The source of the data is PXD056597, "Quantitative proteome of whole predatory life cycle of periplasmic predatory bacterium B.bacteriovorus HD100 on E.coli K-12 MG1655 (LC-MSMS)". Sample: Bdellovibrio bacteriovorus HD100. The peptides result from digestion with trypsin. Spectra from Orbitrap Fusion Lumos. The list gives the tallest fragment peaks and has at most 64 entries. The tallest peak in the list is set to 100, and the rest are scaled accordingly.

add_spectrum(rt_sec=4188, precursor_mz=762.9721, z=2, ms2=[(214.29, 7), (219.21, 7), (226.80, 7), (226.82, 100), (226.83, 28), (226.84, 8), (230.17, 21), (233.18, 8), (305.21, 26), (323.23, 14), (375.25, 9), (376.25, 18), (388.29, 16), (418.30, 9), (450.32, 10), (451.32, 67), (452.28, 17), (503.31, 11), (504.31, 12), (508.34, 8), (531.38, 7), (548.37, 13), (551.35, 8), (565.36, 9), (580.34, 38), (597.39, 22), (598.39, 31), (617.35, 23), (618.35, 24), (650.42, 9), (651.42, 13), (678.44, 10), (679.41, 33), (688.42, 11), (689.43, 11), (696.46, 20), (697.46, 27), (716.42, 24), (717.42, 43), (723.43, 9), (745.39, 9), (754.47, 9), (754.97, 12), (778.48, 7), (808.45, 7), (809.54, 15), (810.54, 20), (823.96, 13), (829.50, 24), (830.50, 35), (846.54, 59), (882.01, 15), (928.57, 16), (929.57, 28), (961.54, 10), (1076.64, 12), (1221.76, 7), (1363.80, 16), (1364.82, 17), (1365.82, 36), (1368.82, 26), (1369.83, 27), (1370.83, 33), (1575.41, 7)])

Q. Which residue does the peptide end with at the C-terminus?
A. K, that is, lysine.

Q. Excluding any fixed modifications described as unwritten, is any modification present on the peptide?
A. Yes - a TMTpro tag on the N-terminus and a TMTpro tag on K8.

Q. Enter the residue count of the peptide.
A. 8 residues.

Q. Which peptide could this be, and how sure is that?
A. (tmtpro)-FQVPANIK(tmtpro) (confidence 99%)

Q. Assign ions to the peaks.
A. 451.32 [y1] | 846.54 [y5] | 580.34 [b2] | 679.41 [b3] | 305.21 [cleaved tag] | 829.50 [b5-18] | 452.28 [b1] | 928.57 [y6-17] | 651.42 [a3] | 754.97 [p-17^2+i] | 961.54 [b6] | 678.44 [y3] | 754.47 [p-17^2] | 375.25 [y4^2]

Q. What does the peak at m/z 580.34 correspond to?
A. For m/z 580.34, the assignment is b2: the first 2 residues (FQ), charge 1+.

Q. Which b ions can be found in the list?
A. b1, b2, b3 and b6.

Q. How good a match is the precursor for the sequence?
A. The theoretical m/z is 762.9733, which gives an error of -1.6 ppm.